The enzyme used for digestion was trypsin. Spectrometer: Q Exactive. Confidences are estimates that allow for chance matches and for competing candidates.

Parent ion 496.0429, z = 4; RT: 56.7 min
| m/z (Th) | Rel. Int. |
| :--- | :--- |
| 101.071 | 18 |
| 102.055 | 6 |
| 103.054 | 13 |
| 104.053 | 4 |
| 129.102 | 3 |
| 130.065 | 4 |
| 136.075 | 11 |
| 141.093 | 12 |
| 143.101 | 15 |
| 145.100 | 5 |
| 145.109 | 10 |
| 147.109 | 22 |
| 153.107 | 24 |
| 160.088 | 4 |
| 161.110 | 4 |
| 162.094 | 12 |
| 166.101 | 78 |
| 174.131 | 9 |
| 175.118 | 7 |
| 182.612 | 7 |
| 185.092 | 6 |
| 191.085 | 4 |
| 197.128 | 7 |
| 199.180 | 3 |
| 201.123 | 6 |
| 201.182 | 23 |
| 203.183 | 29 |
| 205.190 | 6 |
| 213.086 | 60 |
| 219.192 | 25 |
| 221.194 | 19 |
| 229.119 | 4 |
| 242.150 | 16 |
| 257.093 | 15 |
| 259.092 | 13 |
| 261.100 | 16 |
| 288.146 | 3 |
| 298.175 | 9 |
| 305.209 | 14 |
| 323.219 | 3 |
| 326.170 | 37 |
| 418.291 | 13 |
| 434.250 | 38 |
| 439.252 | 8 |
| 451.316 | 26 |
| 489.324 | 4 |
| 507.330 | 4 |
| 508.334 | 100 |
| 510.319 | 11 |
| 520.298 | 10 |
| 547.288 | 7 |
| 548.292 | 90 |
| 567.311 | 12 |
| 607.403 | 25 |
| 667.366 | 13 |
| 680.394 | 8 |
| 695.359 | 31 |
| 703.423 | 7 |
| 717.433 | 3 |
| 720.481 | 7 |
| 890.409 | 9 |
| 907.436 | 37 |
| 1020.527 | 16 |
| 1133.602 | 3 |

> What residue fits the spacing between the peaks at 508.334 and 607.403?
The residue matching the gap of 99.069 is valine (V), residue mass 99.068.

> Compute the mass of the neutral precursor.
The calculation (m/z − 1.00728) × 4 returns 1980.142 Da.

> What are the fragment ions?
y1 +K[+304.2054] at 451.316, y2 +G at 508.334, y3 +V at 607.403, y4 +L at 720.481, y10^2+ at 717.433, b1 +[+304.2054]-E at 434.250, b2 +N at 548.292, b3 +F at 695.359, b5 +PD at 907.436, b6 +I at 1020.527, b7 +L at 1133.602, b5-NH3 at 890.409, a2 at 520.298, a3 at 667.366, internal-PDI at 326.170, internal-PDIL at 439.252, internal-PDILQ at 567.311, internal-PDILQL at 680.394, immonium Q at 101.071, immonium E at 102.055, cleaved tag at 305.209

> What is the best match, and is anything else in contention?
[+304.2054]-ENFPDILQLVGK[+304.2054]
Estimated probability: 0.99

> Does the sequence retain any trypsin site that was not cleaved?
No missed cleavages.

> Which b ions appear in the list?
b1, b2, b3, b5, b6 and b7.

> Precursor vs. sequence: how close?
Theoretical m/z 496.0449; mass error -4.1 ppm.